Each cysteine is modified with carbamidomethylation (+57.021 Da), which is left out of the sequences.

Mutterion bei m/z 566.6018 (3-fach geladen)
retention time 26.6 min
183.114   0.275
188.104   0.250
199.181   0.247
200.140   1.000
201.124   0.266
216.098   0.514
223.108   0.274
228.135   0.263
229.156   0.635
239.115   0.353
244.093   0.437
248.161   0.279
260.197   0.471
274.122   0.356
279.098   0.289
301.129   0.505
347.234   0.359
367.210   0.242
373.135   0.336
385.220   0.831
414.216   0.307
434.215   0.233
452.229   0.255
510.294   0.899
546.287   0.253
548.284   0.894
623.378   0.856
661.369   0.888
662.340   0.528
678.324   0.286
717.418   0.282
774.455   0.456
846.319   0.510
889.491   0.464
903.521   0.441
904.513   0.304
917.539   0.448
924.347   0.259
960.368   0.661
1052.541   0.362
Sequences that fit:
- LCNEEYDILYHTK (99%)
PTMs: only the fixed ones | Molecular formula: C75H112N18O25S | Calculated mass: 1696.7767 Da | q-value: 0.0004 | Precursor neutral mass: 1696.784 Da
Matched peaks:
  248.16 y2
  274.12 b2
  367.21 y3-18
  373.14 int NEE
  385.22 y3
  414.22 int LYH
  548.28 y4
  661.37 y5
  774.46 y6
  889.49 y7
  924.35 b7
  1052.54 y8

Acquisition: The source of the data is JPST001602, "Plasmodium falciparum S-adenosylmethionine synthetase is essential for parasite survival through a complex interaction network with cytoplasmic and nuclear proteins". Recorded for this sample: organism: Plasmodium falciparum; strain: NF54; extract: streptavidin pull-down of biotinylated proteins; method: nanoLC-MS/MS Orbitrap Exploris 480 DDA positive mode. The digesting enzyme was trypsin. Fragmentation = HCD.